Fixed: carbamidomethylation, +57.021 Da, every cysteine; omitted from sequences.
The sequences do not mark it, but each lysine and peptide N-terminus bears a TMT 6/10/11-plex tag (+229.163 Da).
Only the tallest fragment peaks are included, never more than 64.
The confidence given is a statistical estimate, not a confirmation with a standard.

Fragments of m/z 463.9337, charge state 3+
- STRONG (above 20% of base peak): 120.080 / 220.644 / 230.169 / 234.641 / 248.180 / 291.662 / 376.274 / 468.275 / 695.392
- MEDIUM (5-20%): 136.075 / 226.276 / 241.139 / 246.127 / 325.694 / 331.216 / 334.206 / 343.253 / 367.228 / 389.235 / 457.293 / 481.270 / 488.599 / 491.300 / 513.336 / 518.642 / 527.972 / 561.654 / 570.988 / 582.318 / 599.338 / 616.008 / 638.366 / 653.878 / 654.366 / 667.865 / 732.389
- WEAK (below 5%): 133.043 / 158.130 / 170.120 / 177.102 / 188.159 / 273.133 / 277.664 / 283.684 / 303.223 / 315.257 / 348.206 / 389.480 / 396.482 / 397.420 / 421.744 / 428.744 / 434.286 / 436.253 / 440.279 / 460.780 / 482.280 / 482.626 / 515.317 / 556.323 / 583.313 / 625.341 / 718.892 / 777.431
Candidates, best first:
1. THNIGFDK 0.99
Mods: only the fixed ones
Chemical formula: C57[13C]8H102N14[15N]2O17
Precursor error: -1.8 ppm
Intensity explained: 39%
Source protein: Nucleolar protein 8 (NOL8, Q76FK4)
Residues: 688-695
Protein's organism: Homo sapiens
Neutral mass: 1388.779 Da
Residues whose order the peaks leave open: none
Fragment matches:
* 120.080 = Imm-F
* 230.169 = intact tag
* 234.641 = b2(2+)
* 291.662 = b3(2+)
* 303.223 = a1
* 331.216 = b1
* 348.206 = b4(2+)
* 376.274 = y1
* 440.279 = a2
* 468.275 = b2
* 491.300 = y2
* 582.318 = b3
* 638.366 = y3
* 695.392 = prec(2+)

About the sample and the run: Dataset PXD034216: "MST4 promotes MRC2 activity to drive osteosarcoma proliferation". Taxonomy: Homo sapiens. Sample details: strain: SaOS-2; material: osteosarcoma cells; tmt mix: MST4 overexpression and empty vector control, three replicates each. Proteins were cut into peptides with trypsin. Fragment spectra were generated by HCD and measured on Orbitrap Fusion.